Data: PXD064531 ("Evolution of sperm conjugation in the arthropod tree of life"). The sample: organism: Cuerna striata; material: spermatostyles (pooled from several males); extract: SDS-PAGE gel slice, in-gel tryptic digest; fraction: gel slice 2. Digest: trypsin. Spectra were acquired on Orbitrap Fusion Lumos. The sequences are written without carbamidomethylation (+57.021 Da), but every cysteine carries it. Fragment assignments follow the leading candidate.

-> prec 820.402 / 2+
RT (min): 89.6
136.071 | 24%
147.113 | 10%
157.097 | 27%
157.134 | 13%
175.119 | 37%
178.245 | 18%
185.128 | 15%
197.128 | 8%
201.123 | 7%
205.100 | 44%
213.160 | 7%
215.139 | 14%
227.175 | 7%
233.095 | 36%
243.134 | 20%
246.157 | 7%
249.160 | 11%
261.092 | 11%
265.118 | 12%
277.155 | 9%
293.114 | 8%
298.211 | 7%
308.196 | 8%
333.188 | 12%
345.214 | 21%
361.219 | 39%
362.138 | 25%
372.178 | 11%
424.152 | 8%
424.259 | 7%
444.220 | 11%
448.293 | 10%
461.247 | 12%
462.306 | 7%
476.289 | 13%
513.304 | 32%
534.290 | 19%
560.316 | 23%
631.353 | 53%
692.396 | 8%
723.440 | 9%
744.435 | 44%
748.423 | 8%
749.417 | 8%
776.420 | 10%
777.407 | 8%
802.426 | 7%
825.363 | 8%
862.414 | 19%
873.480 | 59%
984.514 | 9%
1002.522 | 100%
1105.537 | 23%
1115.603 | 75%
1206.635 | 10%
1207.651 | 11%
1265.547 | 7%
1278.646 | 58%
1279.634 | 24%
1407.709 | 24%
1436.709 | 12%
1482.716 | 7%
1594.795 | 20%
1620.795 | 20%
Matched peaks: y1+ +R = 175.119, y2+ +A = 246.157, y3+ +S = 333.188, y4+ +Q = 461.247, y5+ +V = 560.316, y6+ +A = 631.353, y7+ +I = 744.435, y8+ +E = 873.480, y9+ +E = 1002.522, y10+ +L = 1115.603, y12+ +EY = 1407.709, b2+ +TM = 233.095, b3+ +E = 362.138, y4-NH3+ = 444.220, y9-H2O+ = 984.514, a2+ = 205.100, int(IA-CO) = 157.134, int(IA) = 185.128, int(LE-CO) = 215.139, int(LE) = 243.134, int(YL-CO) = 249.160, int(ME) = 261.092, int(EY-CO) = 265.118, int(YL) = 277.155, int(EY) = 293.114, int(LEE) = 372.178, int(MEY) = 424.152
Hits:
- TMEYLEEIAVQSAR - 0.99
Mods: none | Molecular formula: C70H114N18O25S | Explained intensity: 56% | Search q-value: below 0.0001 | Order not shown by the fragments: T1-M2